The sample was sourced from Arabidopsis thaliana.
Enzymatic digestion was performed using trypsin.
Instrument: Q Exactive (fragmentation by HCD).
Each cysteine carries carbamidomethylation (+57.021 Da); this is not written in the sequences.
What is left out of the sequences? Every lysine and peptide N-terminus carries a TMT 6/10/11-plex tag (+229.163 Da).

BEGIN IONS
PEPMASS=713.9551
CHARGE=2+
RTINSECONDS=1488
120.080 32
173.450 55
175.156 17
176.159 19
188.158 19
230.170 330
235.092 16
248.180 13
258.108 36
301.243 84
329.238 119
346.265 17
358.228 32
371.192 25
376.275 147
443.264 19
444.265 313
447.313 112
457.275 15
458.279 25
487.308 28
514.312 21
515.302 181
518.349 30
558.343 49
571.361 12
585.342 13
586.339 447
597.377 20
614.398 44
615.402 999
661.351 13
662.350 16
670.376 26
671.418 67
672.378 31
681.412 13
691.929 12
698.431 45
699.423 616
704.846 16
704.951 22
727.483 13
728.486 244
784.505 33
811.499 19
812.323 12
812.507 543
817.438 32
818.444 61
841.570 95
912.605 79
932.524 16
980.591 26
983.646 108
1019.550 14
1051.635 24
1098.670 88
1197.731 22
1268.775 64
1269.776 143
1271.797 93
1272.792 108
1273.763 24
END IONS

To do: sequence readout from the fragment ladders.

Charge 2+ and m/z 713.9551 put the neutral mass of the precursor at 1425.896 Da.

y series | from C-terminus | start H2O + H+ (19.018):
y1 376.275: +357.257 = K(+229.16)
y2 447.313: +71.038 = A
y3 518.349: +71.036 = A
y4 615.402: +97.053 = P
y5 728.486: +113.084 = L/I
y6 841.570: +113.084 = L/I
y7 912.605: +71.035 = A
y8 983.646: +71.041 = A
y9 1098.670: +115.024 = D
Remainder from the last y ion to MH+: 328.23 = V with the terminal +229.16

Reading from the N-terminal end, the b series starts at a proton (1.007):
b1 329.238: +328.231 = V with the terminal +229.16
b2 444.265: +115.027 = D
b3 515.302: +71.037 = A
b4 586.339: +71.037 = A
b5 699.423: +113.084 = L/I
b6 812.507: +113.084 = L/I
b8 980.591: +168.084 = a gap that fits A + P (order open)
b9 1051.635: +71.044 = A
Remainder from the last b ion to MH+ minus water: 357.26 = K(+229.16)

Record: peptide VDAAIIPAAK, matched; mass 1425.896 Da, calculated. The masses do not tell L from I, so that choice is not read from the ladders.

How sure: high
Fragment ions: 376.275 [y(1)], 447.313 [y(2)], 518.349 [y(3)], 615.402 [y(4)], 728.486 [y(5)], 841.570 [y(6)], 912.605 [y(7)], 983.646 [y(8)], 1098.670 [y(9)], 329.238 [b(1)], 444.265 [b(2)], 515.302 [b(3)], 586.339 [b(4)], 699.423 [b(5)], 812.507 [b(6)], 980.591 [b(8)], 1051.635 [b(9)], 681.412 [b(5)-H2O], 301.243 [a(1)], 487.308 [a(3)], 558.343 [a(4)], 704.951 [prec-H2O 2+], 258.108 [internal DAA], 371.192 [internal DAAI], 230.170 [intact tag]